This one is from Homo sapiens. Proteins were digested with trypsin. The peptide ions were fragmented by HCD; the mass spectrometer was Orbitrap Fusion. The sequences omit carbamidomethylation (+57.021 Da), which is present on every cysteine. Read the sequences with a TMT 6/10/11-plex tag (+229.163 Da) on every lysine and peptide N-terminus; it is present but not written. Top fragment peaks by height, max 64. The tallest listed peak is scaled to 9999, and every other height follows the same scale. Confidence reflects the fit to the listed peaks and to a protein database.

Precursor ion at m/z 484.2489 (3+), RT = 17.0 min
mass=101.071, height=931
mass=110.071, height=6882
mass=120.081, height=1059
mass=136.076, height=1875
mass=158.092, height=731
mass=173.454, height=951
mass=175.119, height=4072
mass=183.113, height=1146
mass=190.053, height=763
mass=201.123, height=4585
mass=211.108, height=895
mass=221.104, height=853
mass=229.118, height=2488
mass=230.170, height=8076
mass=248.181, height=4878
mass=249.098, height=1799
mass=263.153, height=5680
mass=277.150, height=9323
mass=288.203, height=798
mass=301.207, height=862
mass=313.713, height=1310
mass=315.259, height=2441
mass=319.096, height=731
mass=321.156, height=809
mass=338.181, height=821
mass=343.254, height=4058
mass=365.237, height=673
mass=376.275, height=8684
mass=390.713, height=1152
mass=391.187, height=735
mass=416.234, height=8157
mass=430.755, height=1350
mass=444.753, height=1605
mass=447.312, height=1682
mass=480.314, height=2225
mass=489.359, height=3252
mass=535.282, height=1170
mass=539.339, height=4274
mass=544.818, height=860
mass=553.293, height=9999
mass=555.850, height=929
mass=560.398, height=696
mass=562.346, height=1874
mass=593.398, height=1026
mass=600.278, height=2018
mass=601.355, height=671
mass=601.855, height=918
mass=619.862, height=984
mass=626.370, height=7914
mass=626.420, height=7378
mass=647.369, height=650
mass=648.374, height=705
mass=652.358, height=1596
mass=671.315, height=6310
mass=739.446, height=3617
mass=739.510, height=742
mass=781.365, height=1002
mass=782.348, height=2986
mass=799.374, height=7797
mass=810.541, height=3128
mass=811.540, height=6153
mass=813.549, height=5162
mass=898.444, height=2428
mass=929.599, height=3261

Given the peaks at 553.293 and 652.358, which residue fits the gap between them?
The interval measures 99.065 and matches valine (V), residue mass 99.068.

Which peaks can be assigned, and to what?
175.119 -> y1+ +R; 338.181 -> y2+ +Y; 600.278 -> y4+ +DF; 671.315 -> y5+ +A; 799.374 -> y6+ +Q; 898.444 -> y7+ +V; 301.207 -> b1+ +A; 416.234 -> b2+ +N(+0.98); 553.293 -> b3+ +H; 277.150 -> b3++; 652.358 -> b4+ +V; 390.713 -> b5++ +Q; 158.092 -> y1-NH3+; 321.156 -> y2-NH3+; 781.365 -> y6-H2O+; 782.348 -> y6-NH3+; 391.187 -> y6-H2O++; 535.282 -> b3-H2O+; 101.071 -> Q immonium; 110.071 -> H immonium; 120.081 -> F immonium; 136.076 -> Y immonium; 230.170 -> tag ion

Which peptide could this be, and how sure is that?
1. AN(+0.98)HVQADFYR | very high